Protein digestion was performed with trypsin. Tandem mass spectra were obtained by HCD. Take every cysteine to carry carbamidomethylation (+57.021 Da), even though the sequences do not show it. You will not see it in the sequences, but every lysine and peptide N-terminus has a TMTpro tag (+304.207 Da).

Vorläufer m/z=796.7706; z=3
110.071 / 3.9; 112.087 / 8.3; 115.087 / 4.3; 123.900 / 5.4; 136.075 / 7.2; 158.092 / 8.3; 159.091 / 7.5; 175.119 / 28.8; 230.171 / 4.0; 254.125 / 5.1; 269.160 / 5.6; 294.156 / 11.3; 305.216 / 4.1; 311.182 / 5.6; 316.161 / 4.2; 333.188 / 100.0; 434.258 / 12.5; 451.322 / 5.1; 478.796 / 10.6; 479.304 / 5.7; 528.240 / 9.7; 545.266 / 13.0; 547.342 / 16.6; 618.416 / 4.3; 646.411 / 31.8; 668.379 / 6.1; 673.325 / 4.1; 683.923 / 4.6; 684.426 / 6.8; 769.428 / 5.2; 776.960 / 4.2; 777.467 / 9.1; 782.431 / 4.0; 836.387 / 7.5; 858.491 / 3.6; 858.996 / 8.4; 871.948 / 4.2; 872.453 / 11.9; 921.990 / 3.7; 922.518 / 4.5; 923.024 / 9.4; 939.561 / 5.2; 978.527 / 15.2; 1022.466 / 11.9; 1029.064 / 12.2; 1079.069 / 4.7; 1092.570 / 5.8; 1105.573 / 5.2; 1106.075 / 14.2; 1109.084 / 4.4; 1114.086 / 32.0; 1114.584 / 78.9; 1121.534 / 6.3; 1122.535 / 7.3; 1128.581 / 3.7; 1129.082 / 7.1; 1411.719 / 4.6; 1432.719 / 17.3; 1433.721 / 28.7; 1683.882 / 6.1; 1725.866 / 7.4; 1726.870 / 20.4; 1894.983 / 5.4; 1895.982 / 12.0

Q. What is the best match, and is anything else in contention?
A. ELVPGRPTLVWYQPDGTR, probability 0.99

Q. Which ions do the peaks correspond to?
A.
mz,ion
333.19,y3
646.41,b3
175.12,y1
1433.72,y12 13C
1432.72,y12
547.34,b2
545.27,y5
434.26,b1
1022.47,y8
478.80,b6 2+
528.24,y5-NH3
923.02,b13 2+ 13C
112.09,immonium R-NH3
158.09,y1-NH3
836.39,y7
159.09,immonium W
1725.87,y15-NH3
1122.54,y9 13C
136.08,immonium Y
684.43,b10 2+ 13C
1121.53,y9
311.18,internal PGR
939.56,b6-NH3
683.92,b10 2+
922.52,b13 2+
618.42,a3
776.96,b11 2+
316.16,y3-NH3
871.95,y15 2+
673.33,y6
305.22,cleaved tag
858.49,b12 2+

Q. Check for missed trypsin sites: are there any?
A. There are none.

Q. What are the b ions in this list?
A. b1, b2, b3, b6, b10, b11, b12 and b13.

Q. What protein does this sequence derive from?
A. Disintegrin and metalloproteinase domain-containing protein 15 (ADAM15, Q13444), residues 89 to 106.

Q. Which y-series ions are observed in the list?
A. y1, y3, y5, y6, y7, y8, y9, y12 and y15.